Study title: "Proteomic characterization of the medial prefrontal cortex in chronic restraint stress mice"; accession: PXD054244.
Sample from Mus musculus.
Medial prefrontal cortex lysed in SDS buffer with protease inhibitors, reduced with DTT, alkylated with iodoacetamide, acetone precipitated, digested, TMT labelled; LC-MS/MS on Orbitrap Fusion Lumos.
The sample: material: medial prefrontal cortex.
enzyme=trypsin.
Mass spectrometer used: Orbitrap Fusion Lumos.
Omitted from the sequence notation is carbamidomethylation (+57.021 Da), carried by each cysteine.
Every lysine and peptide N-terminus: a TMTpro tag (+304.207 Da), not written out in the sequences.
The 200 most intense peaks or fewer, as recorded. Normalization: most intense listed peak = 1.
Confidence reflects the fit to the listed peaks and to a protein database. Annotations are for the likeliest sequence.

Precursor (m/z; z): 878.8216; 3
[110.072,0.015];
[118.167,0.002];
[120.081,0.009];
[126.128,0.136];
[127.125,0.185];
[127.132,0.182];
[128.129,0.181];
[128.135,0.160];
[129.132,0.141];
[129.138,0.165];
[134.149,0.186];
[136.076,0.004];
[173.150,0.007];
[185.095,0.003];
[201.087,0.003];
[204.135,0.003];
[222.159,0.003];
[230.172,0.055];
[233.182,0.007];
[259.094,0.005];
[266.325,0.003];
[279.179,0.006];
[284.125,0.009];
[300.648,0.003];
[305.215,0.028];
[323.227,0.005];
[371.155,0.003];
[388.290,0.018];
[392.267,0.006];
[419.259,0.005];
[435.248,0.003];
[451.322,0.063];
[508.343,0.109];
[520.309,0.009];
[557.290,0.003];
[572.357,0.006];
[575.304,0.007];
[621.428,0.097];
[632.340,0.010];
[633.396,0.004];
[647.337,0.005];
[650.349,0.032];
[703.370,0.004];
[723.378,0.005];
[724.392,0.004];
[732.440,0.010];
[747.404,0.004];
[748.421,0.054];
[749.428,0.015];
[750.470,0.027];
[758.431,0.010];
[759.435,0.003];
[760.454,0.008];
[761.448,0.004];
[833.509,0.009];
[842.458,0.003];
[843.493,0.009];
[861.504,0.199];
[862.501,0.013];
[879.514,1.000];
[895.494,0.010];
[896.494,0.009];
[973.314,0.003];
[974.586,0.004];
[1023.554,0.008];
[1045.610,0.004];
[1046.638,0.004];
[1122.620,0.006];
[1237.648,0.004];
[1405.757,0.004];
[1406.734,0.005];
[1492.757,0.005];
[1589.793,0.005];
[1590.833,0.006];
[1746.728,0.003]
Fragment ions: y(5)+ 572.357; y(6)+ 758.431; y(7)+ 895.494; y(8)+ 1023.554; y(9)+ 1122.620; y(10)+ 1237.648; y(12)+ 1405.757; y(12)++ 703.370; y(13)+ 1492.757; y(14)+ 1589.793; b(1)+ 419.259; b(2)+ 520.309; b(3)+ 633.396; b(4)+ 748.421; b(5)+ 861.504; b(6)+ 974.586; b(7)+ 1045.610; b(5)-H2O+ 843.493; a(5)+ 833.509; internal-PAD 284.125; internal-SPAD 371.155; imm. H 110.072; tag ion 305.215; reporter ion 126.128; reporter ion 127.125; reporter ion 127.132; reporter ion 128.129; reporter ion 128.135; reporter ion 129.132; reporter ion 129.138; reporter ion 134.149; b(4)+ isotope 749.428; y(6)+ isotope 759.435; b(5)+ isotope 862.501; y(7)+ isotope 896.494
Matches: {"NTLDLIAPSPADVQHWVQGLR": "99%"}
Modified residues: only the fixed ones
Chemical formula: C112[13C]7H189N31[15N]2O34
Calculated monoisotopic mass: 2633.4250 Da
Error: +6.8 ppm
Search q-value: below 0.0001
Protein: 1-phosphatidylinositol 4,5-bisphosphate phosphodiesterase delta-1 (Plcd1, Q8R3B1)
Order not fixed by the main ion series: P10-A11, V17-R21